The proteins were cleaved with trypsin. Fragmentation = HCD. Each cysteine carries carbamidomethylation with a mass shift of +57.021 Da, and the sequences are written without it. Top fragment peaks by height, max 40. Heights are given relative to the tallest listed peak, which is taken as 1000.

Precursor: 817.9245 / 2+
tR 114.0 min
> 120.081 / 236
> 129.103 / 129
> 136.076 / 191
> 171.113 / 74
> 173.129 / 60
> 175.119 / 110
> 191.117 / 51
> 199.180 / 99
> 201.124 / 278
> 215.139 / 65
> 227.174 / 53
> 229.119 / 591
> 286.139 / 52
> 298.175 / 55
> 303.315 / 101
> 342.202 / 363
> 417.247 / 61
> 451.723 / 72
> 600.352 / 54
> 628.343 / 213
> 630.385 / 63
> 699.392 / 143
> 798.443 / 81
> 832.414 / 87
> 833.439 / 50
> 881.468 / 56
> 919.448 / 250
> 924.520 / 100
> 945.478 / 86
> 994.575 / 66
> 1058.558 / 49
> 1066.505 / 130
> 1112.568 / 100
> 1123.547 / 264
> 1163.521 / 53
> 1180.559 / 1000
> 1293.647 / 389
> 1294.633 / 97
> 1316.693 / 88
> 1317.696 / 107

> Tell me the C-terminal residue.
Arginine [R].

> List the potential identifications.
DLLLGGFSNEATLER - very high, 99%

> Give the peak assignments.
| m/z | ion |
|---|---|
| 120.081 | imm(F) |
| 171.113 | LG internal |
| 175.119 | y1 |
| 199.180 | LL-28 internal |
| 201.124 | a2 |
| 215.139 | TL internal |
| 227.174 | LL internal |
| 229.119 | b2 |
| 342.202 | b3 |
| 417.247 | y3 |
| 832.414 | y7 |
| 919.448 | y8 |
| 1066.505 | y9 |
| 1123.547 | y10 |
| 1163.521 | y11-17 |
| 1180.559 | y11 |
| 1293.647 | y12 |

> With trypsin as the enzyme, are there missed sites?
Count: 0.

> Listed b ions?
b2 and b3.

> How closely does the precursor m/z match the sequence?
The expected m/z is 817.9229, making the error +2.0 ppm.